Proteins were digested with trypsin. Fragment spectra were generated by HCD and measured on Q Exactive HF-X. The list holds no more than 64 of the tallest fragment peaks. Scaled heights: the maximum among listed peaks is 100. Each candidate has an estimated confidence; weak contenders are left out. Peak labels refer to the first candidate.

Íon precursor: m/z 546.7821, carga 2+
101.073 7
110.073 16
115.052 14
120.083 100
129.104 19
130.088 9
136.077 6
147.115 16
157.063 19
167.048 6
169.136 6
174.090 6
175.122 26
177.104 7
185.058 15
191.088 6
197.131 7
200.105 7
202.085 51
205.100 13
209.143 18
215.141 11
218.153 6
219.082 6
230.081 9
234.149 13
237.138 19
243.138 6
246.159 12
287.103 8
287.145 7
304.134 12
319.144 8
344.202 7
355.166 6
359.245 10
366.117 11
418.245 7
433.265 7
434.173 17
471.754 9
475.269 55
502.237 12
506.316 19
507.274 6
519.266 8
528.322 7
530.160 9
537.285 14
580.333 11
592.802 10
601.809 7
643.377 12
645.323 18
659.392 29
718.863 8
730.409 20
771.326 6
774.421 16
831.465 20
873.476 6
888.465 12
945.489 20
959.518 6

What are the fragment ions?
120.083 -> imm F, 175.122 -> y1, 177.104 -> a2, 205.100 -> b2, 287.103 -> int GND, 319.144 -> b3, 418.245 -> y4, 434.173 -> b4, 475.269 -> y5, 659.392 -> y7, 774.421 -> y8, 888.465 -> y9, 945.489 -> y10

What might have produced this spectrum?
FGNDLAGGVSR [99%]

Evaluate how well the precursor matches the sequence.
The m/z should be 546.7753 in theory, so the error is +12.5 ppm.

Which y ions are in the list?
y1, y4, y5, y7, y8, y9 and y10.

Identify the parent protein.
Cell shape-determining protein MreC (mreC, A0AB35FYH9, Leuconostoc gelidum), residues 43 to 53.